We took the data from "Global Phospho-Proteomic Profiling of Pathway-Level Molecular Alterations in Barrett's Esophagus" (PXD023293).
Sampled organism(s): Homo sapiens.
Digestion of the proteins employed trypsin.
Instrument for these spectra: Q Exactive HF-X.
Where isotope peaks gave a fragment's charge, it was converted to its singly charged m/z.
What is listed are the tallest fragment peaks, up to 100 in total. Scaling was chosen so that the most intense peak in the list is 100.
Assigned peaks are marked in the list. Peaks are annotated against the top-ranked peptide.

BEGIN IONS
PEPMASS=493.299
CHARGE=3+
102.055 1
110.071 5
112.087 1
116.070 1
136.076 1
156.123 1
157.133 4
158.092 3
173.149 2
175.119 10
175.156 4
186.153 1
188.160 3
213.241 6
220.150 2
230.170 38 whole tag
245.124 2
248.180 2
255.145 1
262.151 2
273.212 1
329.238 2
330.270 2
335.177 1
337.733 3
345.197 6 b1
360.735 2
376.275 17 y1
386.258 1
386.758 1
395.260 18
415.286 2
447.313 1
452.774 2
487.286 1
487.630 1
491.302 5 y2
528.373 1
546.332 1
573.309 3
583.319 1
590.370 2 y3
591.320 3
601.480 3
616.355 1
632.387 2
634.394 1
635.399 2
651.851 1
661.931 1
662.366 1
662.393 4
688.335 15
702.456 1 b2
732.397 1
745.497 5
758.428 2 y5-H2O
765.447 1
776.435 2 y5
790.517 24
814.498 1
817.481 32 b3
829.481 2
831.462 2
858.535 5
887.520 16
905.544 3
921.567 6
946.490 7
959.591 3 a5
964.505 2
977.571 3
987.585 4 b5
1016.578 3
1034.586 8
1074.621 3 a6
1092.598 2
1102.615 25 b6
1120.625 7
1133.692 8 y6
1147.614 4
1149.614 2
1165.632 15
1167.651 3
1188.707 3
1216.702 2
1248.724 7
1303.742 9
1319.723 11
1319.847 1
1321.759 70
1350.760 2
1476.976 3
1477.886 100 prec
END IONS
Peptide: [TMT6plex]-DK[TMT6plex]DAVDK[TMT6plex]
Estimated probability: 95%
Modifications: a TMT 6/10/11-plex tag on the N-terminus, a TMT 6/10/11-plex tag on K2 and a TMT 6/10/11-plex tag on K7; Chemical formula: C56[13C]12H115N12[15N]3O20; Explained intensity: 41%; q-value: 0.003; Source protein: Protein S100-P (S100P, P25815); Residues: 50-56; Measured neutral mass: 1476.875 Da